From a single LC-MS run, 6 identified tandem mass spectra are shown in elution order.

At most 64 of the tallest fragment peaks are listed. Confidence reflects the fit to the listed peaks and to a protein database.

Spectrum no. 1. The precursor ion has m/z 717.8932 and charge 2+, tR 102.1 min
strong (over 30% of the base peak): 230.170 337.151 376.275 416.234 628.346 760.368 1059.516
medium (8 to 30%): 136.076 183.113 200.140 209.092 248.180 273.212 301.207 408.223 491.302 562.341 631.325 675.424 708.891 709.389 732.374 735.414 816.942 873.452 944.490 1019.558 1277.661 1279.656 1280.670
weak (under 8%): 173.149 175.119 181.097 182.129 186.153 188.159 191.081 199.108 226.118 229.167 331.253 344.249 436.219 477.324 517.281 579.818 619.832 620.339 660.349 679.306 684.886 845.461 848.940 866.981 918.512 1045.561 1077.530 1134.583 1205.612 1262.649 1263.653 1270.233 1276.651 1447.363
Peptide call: (tmt)-ADTNQ(deam)LADK(tmt) - 98%
Assigned peaks: [(376.275, "y1+"), (491.302, "y2+"), (562.341, "y3+"), (675.424, "y4+"), (918.512, "y6+"), (1019.558, "y7+"), (1134.583, "y8+"), (301.207, "b1+"), (416.234, "b2+"), (517.281, "b3+"), (631.325, "b4+"), (760.368, "b5+"), (873.452, "b6+"), (944.490, "b7+"), (1059.516, "b8+"), (273.212, "a1+"), (732.374, "a5+"), (845.461, "a6+"), (708.891, "prec-H2O++"), (709.389, "prec-NH3++"), (230.170, "intact tag")]

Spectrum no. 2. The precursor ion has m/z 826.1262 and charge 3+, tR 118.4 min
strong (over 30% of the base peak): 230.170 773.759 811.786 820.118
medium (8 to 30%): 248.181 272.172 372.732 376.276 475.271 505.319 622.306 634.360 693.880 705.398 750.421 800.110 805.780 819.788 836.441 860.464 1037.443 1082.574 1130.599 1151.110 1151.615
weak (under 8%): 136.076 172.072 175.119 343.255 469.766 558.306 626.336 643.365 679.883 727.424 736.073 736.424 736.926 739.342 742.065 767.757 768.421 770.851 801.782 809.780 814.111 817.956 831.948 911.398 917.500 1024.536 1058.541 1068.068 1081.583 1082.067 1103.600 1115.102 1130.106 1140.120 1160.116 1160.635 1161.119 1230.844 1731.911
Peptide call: (tmt)-LSSARPGGLGSSSLYGLGASRPR picked at isotope +1 - 90%
Assigned peaks: [(175.119, "y1+"), (272.172, "y2+"), (643.365, "y6+"), (1731.911, "y18+"), (343.255, "b1+"), (372.732, "b5++"), (693.880, "b13++"), (750.421, "b14++"), (831.948, "b15++"), (860.464, "b16++"), (626.336, "y6-NH3+"), (1058.541, "y22-NH3++"), (727.424, "b5-NH3+"), (469.766, "b8-NH3++"), (819.788, "prec-H2O+++"), (820.118, "prec-NH3+++"), (136.076, "Y immonium"), (230.170, "intact tag")]

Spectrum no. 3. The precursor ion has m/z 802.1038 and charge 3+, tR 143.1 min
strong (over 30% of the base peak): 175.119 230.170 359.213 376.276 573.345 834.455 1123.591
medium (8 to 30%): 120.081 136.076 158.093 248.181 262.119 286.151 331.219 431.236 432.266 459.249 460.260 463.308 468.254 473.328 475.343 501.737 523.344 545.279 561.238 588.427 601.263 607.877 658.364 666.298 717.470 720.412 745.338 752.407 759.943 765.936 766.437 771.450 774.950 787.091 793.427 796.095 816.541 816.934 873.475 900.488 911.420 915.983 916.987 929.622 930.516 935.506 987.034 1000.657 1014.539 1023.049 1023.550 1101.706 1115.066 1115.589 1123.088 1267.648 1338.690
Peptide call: (tmt)-ETLFNTLANNREIINQQR picked at isotope +1 - 99%
Assigned peaks: [(175.119, "y1+"), (431.236, "y3+"), (545.279, "y4+"), (658.364, "y5+"), (771.450, "y6+"), (900.488, "y7+"), (915.983, "y15++"), (1023.049, "y17++"), (359.213, "b1+"), (460.260, "b2+"), (573.345, "b3+"), (720.412, "b4+"), (834.455, "b5+"), (935.506, "b6+"), (752.407, "b11++"), (816.934, "b12++"), (873.475, "b13++"), (987.034, "b15++"), (158.093, "y1-NH3+"), (286.151, "y2-NH3+"), (1267.648, "y10-NH3+"), (1338.690, "y11-NH3+"), (1014.539, "y17-NH3++"), (331.219, "a1+"), (432.266, "a2+"), (796.095, "prec-NH3+++"), (262.119, "int FN"), (120.081, "F immonium"), (230.170, "intact tag"), (1023.550, "y17++ M+1")]

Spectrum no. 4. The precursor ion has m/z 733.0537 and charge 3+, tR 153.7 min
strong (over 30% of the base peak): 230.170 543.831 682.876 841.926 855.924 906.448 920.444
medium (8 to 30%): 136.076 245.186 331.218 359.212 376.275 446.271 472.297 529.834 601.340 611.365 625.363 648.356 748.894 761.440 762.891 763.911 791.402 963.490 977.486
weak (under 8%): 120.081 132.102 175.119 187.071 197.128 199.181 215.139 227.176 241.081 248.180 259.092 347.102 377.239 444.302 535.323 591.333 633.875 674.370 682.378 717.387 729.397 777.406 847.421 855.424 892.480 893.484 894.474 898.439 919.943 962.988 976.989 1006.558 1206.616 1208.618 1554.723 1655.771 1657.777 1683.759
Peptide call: (tmt)-EIEQK(tmt)YDC(cam)GEEILI - 99%
Assigned peaks: [(132.102, "y1+"), (245.186, "y2+"), (359.212, "b1+"), (472.297, "b2+"), (601.340, "b3+"), (729.397, "b4+"), (543.831, "b5++"), (625.363, "b6++"), (682.876, "b7++"), (762.891, "b8++"), (791.402, "b9++"), (855.924, "b10++"), (920.444, "b11++"), (976.989, "b12++"), (227.176, "y2-H2O+"), (535.323, "b5-NH3++"), (331.218, "a1+"), (444.302, "a2+"), (187.071, "int GE"), (241.081, "int EE-H2O"), (259.092, "int EE"), (347.102, "int C(cam)GE"), (136.076, "Y immonium"), (230.170, "intact tag"), (977.486, "b12++ M+1")]

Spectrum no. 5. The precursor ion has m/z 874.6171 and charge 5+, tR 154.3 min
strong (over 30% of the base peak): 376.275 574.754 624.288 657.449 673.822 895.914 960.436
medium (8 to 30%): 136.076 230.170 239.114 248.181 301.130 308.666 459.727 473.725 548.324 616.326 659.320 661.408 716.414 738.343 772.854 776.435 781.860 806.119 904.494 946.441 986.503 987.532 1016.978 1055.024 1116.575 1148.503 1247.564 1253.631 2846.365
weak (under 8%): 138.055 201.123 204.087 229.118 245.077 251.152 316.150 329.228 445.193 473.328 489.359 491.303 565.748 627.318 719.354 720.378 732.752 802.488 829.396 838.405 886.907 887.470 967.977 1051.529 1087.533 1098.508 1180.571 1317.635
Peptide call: (tmt)-RDDSNESDVVESLDEIYHTGTFAQIHEM(ox)QDLGDK(tmt) picked at isotope +1 - 90%
Assigned peaks: [(376.275, "y1+"), (491.303, "y2+"), (548.324, "y3+"), (661.408, "y4+"), (776.435, "y5+"), (904.494, "y6+"), (1051.529, "y7+"), (1180.571, "y8+"), (1317.635, "y9+"), (659.320, "y9++"), (967.977, "y15++"), (251.152, "b2++"), (616.326, "b3+"), (308.666, "b3++"), (946.441, "b6+"), (473.725, "b6++"), (1148.503, "b8+"), (574.754, "b8++"), (1247.564, "b9+"), (624.288, "b9++"), (673.822, "b10++"), (738.343, "b11++"), (781.860, "b12++"), (838.405, "b13++"), (895.914, "b14++"), (960.436, "b15++"), (1016.978, "b16++"), (1098.508, "b17++"), (887.470, "y6-NH3+"), (987.532, "y7-CH4SO+"), (1116.575, "y8-CH4SO+"), (1253.631, "y9-CH4SO+"), (627.318, "y9-CH4SO++"), (565.748, "b8-H2O++"), (772.854, "b12-H2O++"), (829.396, "b13-H2O++"), (886.907, "b14-H2O++"), (201.123, "int SL"), (229.118, "int VE"), (239.114, "int HT"), (245.077, "int DE"), (301.130, "int YH"), (316.150, "int VES"), (445.193, "int ESLD"), (136.076, "Y immonium"), (230.170, "intact tag")]

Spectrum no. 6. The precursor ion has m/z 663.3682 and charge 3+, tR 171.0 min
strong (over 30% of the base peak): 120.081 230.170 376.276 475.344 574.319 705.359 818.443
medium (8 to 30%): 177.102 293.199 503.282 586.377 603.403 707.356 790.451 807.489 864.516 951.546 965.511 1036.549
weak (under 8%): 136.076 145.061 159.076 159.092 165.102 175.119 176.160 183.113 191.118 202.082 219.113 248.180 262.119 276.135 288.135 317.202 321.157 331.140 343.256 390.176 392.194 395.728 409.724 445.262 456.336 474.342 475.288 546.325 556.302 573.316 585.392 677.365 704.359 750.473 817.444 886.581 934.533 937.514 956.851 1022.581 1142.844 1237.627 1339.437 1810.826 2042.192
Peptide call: (tmt)-SWAMLFASGGFQVK(tmt) picked at isotope +1 - 99%
Assigned peaks: [(376.276, "y1+"), (475.344, "y2+"), (603.403, "y3+"), (750.473, "y4+"), (807.489, "y5+"), (864.516, "y6+"), (951.546, "y7+"), (1022.581, "y8+"), (317.202, "b1+"), (503.282, "b2+"), (574.319, "b3+"), (705.359, "b4+"), (818.443, "b5+"), (965.511, "b6+"), (1036.549, "b7+"), (1237.627, "b10+"), (585.392, "y3-H2O+"), (586.377, "y3-NH3+"), (475.288, "a2+"), (546.325, "a3+"), (677.365, "a4+"), (790.451, "a5+"), (937.514, "a6+"), (145.061, "int SG"), (159.076, "int AS"), (191.118, "int FA-CO"), (202.082, "int SGG"), (219.113, "int FA"), (262.119, "int GGF"), (276.135, "int FQ"), (390.176, "int GGFQ"), (120.081, "F immonium"), (159.092, "W immonium"), (230.170, "intact tag")]

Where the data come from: The origin of the sample is Homo sapiens. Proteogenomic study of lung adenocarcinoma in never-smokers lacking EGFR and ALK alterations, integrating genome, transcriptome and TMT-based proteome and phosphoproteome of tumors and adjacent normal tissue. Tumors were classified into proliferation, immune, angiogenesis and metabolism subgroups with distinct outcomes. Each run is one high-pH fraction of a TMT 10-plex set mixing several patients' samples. Experimental condition: material: lung tissue; clinical group: never-smoker lung adenocarcinoma without EGFR or ALK alteration; extract: tryptic peptides, high-pH reversed-phase fraction, global proteome; fraction: 10. Digested with trypsin. MS2 spectra: HCD, acquired on Q Exactive.